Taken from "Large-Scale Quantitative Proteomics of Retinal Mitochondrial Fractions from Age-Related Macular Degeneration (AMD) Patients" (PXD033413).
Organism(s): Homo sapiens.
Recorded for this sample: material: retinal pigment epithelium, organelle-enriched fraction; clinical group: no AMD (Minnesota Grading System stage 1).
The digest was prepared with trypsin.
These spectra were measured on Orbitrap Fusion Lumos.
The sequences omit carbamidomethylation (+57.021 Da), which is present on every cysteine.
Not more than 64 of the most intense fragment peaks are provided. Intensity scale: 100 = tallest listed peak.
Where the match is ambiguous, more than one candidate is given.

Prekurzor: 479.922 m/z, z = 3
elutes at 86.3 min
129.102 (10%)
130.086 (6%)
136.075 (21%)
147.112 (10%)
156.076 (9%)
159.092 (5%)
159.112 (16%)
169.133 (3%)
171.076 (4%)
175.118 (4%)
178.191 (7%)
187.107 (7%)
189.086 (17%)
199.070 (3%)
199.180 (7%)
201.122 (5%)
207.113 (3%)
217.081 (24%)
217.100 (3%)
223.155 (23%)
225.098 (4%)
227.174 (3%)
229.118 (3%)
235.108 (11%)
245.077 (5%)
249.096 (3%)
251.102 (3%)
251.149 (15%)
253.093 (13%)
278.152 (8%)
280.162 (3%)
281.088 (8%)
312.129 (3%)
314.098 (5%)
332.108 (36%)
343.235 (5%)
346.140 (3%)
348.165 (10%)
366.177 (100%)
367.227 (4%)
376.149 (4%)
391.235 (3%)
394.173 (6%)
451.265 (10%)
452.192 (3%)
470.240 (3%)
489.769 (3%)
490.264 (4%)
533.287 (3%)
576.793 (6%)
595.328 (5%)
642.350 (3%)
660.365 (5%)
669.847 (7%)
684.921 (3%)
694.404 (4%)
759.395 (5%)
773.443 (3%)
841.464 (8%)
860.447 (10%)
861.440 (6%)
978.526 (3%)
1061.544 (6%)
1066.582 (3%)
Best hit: VSVSSHFVGFLMK - 99%
Calculated mass: 1436.7486 Da
Matched intensity: 18%
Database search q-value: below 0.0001
Protein's organism: Homo sapiens
Precursor neutral mass: 1436.744 Da
Annotation:
m/z 129.102: y1-H2O
m/z 130.086: y1-NH3
m/z 147.112: y1
m/z 159.112: a2
m/z 187.107: b2
m/z 278.152: y2
m/z 391.235: y3
m/z 489.769: y8²⁺
m/z 533.287: y9²⁺
m/z 576.793: y10²⁺
m/z 595.328: y5
m/z 669.847: y12²⁺
m/z 694.404: y6
m/z 841.464: y7
m/z 978.526: y8